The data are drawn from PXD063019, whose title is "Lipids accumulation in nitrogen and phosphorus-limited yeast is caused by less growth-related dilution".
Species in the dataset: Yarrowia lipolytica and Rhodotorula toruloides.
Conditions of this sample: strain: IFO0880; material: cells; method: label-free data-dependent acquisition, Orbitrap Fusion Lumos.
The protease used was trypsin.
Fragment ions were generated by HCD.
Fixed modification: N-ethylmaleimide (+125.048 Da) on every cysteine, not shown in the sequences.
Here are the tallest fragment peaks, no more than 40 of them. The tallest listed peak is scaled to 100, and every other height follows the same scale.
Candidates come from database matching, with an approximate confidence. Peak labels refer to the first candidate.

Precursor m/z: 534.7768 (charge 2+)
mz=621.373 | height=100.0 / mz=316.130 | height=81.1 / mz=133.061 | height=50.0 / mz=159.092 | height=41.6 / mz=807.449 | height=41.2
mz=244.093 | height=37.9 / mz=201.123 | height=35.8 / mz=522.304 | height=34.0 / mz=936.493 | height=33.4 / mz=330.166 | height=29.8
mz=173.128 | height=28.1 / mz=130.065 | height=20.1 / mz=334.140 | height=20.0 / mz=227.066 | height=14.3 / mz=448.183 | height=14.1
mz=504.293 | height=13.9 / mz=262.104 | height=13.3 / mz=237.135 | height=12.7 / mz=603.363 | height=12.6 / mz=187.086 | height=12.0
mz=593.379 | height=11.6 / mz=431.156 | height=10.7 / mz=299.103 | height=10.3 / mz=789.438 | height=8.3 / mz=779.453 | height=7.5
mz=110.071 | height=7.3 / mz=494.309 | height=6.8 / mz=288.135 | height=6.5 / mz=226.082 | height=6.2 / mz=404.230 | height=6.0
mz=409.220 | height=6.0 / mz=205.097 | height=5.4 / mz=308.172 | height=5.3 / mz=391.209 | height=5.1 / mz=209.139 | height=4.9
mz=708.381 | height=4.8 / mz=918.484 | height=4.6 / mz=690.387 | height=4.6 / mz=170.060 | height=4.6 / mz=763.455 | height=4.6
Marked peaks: 133.061: y1 +N, 262.104: y2 +E, 448.183: y3 +W, 237.135: b2 +HV, 308.172: b3 +A, 409.220: b4 +T, 522.304: b5 +L, 621.373: b6 +V, 807.449: b7 +W, 404.230: b7^2, 936.493: b8 +E, 244.093: y2-18, 431.156: y3-17, 391.209: b4-18, 504.293: b5-18, 603.363: b6-18, 789.438: b7-18, 918.484: b8-18, 209.139: a2, 494.309: a5, 593.379: a6, 779.453: a7, 288.135: internal WE-28, 316.130: internal WE, 110.071: imm H, 159.092: imm W
Match: HVATLVWEN (99%)
PTMs: none
Precursor error: -0.9 ppm
Matched intensity: 74%
Cleavages seen: 7 of 8
Precursor neutral mass: 1067.539 Da